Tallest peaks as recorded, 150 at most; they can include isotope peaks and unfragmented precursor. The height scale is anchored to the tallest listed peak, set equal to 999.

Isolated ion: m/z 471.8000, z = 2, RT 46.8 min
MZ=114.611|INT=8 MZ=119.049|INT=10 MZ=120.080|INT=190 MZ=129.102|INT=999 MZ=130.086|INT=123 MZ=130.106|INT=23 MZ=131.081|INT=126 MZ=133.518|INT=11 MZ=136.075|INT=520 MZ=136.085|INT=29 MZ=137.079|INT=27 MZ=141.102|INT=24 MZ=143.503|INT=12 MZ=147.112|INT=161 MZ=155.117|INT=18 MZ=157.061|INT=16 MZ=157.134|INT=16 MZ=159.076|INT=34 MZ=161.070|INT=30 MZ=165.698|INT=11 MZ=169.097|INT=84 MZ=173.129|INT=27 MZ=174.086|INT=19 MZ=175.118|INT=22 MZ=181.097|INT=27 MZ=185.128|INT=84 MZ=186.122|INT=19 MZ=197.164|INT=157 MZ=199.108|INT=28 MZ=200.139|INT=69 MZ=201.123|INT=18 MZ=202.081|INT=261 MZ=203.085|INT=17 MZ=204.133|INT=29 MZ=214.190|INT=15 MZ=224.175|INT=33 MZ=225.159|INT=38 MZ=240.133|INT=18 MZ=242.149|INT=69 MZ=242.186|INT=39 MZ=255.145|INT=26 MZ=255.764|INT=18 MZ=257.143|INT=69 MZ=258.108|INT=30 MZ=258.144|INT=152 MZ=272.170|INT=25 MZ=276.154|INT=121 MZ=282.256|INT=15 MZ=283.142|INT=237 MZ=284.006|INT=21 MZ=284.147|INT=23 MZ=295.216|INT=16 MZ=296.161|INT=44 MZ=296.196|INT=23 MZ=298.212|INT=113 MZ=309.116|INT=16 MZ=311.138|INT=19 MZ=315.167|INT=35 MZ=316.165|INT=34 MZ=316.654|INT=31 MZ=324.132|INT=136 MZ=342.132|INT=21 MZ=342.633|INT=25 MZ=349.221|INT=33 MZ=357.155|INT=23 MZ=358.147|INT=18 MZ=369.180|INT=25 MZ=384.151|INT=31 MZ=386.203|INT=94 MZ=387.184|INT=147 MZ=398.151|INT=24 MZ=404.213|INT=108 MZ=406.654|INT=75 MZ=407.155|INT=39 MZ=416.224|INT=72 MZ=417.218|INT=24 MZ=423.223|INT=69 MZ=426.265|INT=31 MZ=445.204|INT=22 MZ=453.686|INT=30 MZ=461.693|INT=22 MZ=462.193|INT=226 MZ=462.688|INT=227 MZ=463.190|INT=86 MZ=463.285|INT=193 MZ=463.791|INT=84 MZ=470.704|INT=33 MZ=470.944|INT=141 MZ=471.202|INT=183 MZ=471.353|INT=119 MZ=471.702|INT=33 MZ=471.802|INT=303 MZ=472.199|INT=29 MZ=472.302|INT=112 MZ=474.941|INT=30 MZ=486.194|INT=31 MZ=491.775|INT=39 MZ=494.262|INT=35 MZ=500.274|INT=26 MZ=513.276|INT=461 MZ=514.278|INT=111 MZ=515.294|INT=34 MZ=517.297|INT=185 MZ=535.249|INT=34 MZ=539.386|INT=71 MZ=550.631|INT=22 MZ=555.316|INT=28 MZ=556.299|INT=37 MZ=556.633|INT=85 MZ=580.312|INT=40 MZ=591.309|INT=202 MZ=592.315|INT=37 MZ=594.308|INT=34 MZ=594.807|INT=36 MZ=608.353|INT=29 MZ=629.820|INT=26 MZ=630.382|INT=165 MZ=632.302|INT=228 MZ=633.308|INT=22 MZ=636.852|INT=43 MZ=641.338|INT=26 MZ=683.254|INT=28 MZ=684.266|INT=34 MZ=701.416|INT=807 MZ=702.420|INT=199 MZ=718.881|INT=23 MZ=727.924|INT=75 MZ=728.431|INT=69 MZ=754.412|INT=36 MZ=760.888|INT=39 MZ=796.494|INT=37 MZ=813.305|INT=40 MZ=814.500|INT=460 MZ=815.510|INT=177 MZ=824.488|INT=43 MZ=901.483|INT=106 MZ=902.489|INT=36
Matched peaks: 147.112 -> y1 +K, 276.154 -> y2 +E, 404.213 -> y3 +Q, 517.297 -> y4 +I, 630.382 -> y5 +L, 701.416 -> y6 +A, 814.500 -> y7 +L, 242.186 -> b2 +KL, 539.386 -> b5 +ALI, 796.494 -> b7 +QE, 129.102 -> y1-H2O, 130.086 -> y1-NH3, 258.144 -> y2-H2O, 386.203 -> y3-H2O, 387.184 -> y3-NH3, 500.274 -> y4-NH3, 224.175 -> b2-H2O, 225.159 -> b2-NH3, 295.216 -> b3-H2O, 296.196 -> b3-NH3, 214.190 -> a2, 463.285 -> parent-NH3++, 471.802 -> parent++, 298.212 -> int LAL, 130.106 -> y1-H2O M+1, 463.791 -> parent-NH3++ M+1, 472.302 -> parent++ M+1, 702.420 -> y6 M+1, 815.510 -> y7 M+1
Peptide candidates:
1. KLALIQEK: 0.99
Theoretical neutral mass: 941.5910 Da; Intensity explained: 43%; Bonds covered: 7 of 7; From protein: Glutathione S-transferase A2 (GSTA2, P09210); Location: 120-127; Species: Homo sapiens; Measured neutral mass: 941.585 Da; Order not fixed by the main ion series: none

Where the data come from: Sample from Homo sapiens. Fragmentation method: HCD.